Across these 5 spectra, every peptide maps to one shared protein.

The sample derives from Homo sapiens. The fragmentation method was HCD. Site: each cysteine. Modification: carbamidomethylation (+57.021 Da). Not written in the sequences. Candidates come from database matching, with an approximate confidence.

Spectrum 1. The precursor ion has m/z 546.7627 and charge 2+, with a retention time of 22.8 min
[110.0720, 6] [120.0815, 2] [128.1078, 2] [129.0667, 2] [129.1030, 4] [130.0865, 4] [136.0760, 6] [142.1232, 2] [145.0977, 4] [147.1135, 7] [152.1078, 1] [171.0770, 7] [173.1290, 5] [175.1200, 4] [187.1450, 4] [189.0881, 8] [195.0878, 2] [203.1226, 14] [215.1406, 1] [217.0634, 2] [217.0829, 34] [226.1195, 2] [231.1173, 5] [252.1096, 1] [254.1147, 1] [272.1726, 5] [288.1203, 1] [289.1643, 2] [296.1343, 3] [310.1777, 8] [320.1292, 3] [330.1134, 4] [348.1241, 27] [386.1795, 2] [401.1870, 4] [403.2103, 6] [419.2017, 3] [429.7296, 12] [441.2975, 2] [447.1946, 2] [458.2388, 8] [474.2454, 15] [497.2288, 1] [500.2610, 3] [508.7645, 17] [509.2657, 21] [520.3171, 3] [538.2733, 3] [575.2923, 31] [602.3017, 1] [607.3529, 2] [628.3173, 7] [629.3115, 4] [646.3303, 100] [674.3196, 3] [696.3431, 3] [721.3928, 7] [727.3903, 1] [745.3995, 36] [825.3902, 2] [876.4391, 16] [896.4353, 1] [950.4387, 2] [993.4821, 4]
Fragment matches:
175.1200,y1 +R
289.1643,y2 +N
403.2103,y3 +N
474.2454,y4 +A
575.2923,y5 +T
646.3303,y6 +A
745.3995,y7 +V
876.4391,y8 +M
217.0829,b2 +TD
348.1241,b3 +M
447.1946,b4 +V
386.1795,y3-NH3
628.3173,y6-H2O
727.3903,y7-H2O
330.1134,b3-H2O
189.0881,a2
320.1292,a3
419.2017,a4
203.1226,MV-CO internal
231.1173,MV internal
Match: TDMVATANNR (almost certain, 99%)

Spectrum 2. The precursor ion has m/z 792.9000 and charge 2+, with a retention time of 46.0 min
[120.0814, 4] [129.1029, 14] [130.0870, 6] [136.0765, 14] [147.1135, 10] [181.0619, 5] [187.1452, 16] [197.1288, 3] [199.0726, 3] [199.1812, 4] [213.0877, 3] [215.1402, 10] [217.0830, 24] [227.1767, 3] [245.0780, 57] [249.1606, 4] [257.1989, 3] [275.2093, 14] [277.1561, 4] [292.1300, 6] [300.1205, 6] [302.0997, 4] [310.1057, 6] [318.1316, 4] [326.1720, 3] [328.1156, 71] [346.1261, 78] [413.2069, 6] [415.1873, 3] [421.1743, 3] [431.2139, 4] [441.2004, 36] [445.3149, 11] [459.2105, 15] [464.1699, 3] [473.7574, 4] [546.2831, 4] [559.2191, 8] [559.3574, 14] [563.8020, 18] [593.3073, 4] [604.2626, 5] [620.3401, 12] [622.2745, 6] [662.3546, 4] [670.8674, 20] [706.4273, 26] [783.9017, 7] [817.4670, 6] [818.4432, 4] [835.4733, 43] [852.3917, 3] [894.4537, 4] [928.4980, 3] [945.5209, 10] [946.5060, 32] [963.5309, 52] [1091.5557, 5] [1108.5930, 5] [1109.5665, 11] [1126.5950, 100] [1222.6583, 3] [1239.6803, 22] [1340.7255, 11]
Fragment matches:
147.1135,y1 +K
275.2093,y2 +K
445.3149,y4 +GL
559.3574,y5 +N
706.4273,y6 +F
835.4733,y7 +E
963.5309,y8 +Q
1126.5950,y9 +Y
563.8020,y9^2
1239.6803,y10 +L
620.3401,y10^2
1340.7255,y11 +T
670.8674,y11^2
245.0780,b2 +DE
346.1261,b3 +T
459.2105,b4 +L
622.2745,b5 +Y
129.1029,y1-H2O
130.0870,y1-NH3
257.1989,y2-H2O
817.4670,y7-H2O
818.4432,y7-NH3
945.5209,y8-H2O
946.5060,y8-NH3
473.7574,y8-NH3^2
1108.5930,y9-H2O
1109.5665,y9-NH3
1222.6583,y10-NH3
662.3546,y11-NH3^2
328.1156,b3-H2O
441.2004,b4-H2O
604.2626,b5-H2O
217.0830,a2
318.1316,a3
431.2139,a4
783.9017,p-H2O^2
187.1452,TL-CO internal
197.1288,TL-H2O internal
215.1402,TL internal
249.1606,LY-CO internal
277.1561,LY internal
292.1300,YQ internal
421.1743,YQE internal
120.0814,immonium F
136.0765,immonium Y
Match: DETLYQEFNGLKK (almost certain, 99%)

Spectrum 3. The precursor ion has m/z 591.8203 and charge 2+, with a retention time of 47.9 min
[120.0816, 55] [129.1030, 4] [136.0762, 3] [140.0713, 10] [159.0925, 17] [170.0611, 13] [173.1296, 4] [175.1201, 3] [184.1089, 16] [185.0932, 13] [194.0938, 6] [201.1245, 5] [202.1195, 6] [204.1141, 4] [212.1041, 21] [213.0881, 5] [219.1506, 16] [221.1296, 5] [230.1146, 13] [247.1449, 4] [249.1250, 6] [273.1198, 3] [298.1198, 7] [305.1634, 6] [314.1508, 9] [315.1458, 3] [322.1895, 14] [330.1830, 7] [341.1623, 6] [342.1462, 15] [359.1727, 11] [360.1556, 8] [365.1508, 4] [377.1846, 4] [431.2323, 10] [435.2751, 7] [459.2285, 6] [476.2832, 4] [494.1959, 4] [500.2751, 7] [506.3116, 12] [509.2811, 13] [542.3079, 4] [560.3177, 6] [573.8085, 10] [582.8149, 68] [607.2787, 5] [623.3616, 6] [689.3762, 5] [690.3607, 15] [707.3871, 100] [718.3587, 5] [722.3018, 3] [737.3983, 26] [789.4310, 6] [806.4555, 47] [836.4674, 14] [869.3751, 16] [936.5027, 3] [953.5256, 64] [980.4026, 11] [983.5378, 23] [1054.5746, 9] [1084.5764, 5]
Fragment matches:
322.1895,y2 +RF
435.2751,y3 +I
506.3116,y4 +A
707.3871,y6 +NS
806.4555,y7 +V
953.5256,y8 +F
1054.5746,y9 +T
230.1146,b2 +QT
377.1846,b3 +F
509.2811,b9^2
305.1634,y2-NH3
689.3762,y6-H2O
690.3607,y6-NH3
789.4310,y7-NH3
936.5027,y8-NH3
212.1041,b2-H2O
213.0881,b2-NH3
359.1727,b3-H2O
360.1556,b3-NH3
459.2285,b4-NH3
500.2751,b9-H2O^2
202.1195,a2
582.8149,p-H2O^2
219.1506,FV-CO internal
221.1296,TF-CO internal
247.1449,FV internal
249.1250,TF internal
273.1198,NSA internal
120.0816,immonium F
Match: QTFVNSAIRF (almost certain, 99%)

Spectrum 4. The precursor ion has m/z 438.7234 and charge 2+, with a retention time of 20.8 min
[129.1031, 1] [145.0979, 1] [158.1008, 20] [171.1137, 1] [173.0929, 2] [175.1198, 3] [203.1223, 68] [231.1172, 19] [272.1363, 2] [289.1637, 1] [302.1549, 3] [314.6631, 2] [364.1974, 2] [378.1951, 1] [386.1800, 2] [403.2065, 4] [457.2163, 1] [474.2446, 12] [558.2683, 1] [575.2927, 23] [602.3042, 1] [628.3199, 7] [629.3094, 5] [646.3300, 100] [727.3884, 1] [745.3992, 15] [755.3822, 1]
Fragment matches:
175.1198,y1 +R
289.1637,y2 +N
575.2927,y5 +TAN
646.3300,y6 +A
745.3992,y7 +V
231.1172,b2 +MV
302.1549,b3 +A
403.2065,b4 +T
474.2446,b5 +A
272.1363,y2-NH3
386.1800,y3-NH3
457.2163,y4-NH3
558.2683,y5-NH3
628.3199,y6-H2O
629.3094,y6-NH3
314.6631,y6-H2O^2
727.3884,y7-H2O
364.1974,y7-H2O^2
203.1223,a2
145.0979,AT-CO internal
171.1137,VA internal
173.0929,AT internal
Match: MVATANNR (almost certain, 99%)

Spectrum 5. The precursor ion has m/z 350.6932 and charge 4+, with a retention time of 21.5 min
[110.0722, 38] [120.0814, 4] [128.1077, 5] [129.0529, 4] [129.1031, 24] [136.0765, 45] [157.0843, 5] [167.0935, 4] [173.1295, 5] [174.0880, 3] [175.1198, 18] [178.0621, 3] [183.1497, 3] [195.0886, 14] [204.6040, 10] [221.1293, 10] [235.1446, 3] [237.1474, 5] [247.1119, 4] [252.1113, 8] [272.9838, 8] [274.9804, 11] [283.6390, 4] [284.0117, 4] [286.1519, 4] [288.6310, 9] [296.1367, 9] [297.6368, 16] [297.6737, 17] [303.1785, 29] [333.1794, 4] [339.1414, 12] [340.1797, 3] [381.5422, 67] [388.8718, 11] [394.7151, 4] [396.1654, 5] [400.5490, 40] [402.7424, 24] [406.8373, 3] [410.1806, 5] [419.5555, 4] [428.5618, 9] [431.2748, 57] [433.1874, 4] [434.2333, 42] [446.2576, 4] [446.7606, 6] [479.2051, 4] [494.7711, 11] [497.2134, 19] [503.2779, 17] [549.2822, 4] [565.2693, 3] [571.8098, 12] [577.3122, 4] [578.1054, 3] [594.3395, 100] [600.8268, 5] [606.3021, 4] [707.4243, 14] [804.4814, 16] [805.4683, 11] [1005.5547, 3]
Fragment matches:
303.1785,y2 +RQ
431.2748,y3 +K
594.3395,y4 +Y
297.6737,y4^2
707.4243,y5 +L
804.4814,y6 +P
402.7424,y6^2
446.2576,y7^2 +S
1005.5547,y8 +N
503.2779,y8^2
571.8098,y9^2 +H
381.5422,y9^3
400.5490,y10^3 +G
434.2333,y11^3 +T
286.1519,y2-NH3
577.3122,y4-NH3
494.7711,y8-NH3^2
173.1295,a2
167.0935,GH-CO internal
195.0886,GH internal
252.1113,HN internal
296.1367,TGH internal
339.1414,HNS internal
396.1654,GHNS internal
410.1806,TGHN internal
110.0722,immonium H
136.0765,immonium Y
Match: VTGHNSPLYKRQ (almost certain, 99%)

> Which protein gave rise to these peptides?
Chitotriosidase-1 (CHIT1, Q13231).

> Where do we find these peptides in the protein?
DETLYQEFNGLKK (73-85), TDMVATANNR (107-116), MVATANNR (109-116), QTFVNSAIRF (117-126), VTGHNSPLYKRQ (221-232).

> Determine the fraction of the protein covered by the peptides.
Sequence coverage: 45/466 residues, 10%.